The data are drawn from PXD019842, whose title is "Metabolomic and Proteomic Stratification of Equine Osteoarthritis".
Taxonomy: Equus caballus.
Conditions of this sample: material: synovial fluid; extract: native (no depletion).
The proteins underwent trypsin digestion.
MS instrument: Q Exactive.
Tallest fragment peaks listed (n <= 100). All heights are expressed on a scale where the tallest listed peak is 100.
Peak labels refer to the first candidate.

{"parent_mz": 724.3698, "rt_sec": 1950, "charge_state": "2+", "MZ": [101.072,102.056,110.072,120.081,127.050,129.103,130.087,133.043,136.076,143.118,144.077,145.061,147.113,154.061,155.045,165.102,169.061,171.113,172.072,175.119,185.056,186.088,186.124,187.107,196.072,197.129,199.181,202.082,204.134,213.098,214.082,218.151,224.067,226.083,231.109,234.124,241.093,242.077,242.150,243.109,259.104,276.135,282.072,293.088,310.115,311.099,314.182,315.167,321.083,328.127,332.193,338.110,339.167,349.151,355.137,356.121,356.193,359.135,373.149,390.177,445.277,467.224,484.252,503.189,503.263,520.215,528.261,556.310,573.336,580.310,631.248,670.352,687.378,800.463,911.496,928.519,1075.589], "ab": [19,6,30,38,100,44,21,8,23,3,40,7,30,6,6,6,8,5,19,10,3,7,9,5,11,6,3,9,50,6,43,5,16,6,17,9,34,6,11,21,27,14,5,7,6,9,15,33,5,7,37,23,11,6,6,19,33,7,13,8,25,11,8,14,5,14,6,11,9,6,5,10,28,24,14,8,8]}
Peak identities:
101.072 → Imm-Q
120.081 → Imm-F
129.103 → y1-18
130.087 → y1-17
144.077 → a1
147.113 → y1
172.072 → b1
186.088 → internal QG
186.124 → y2-18
187.107 → y2-17
202.082 → internal SN
204.134 → y2
231.109 → a2
241.093 → b2-18
242.077 → b2-17
242.150 → internal QL
243.109 → internal NQ
259.104 → b2
276.135 → internal FQ
314.182 → y3-18
315.167 → y3-17
332.193 → y3
349.151 → internal SNF
355.137 → b3-18
356.121 → b3-17
356.193 → internal QLN
373.149 → b3
390.177 → internal NFQ
445.277 → y4
484.252 → internal QLNQ
503.189 → b4-17
503.263 → internal NFQL
520.215 → b4
556.310 → y5-17
573.336 → y5
631.248 → b5-17
670.352 → y6-17
687.378 → y6
800.463 → y7
911.496 → y8-17
928.519 → y8
1075.589 → y9
Top candidate: [+57.0215]-NSNFQLNQLQGK, 80%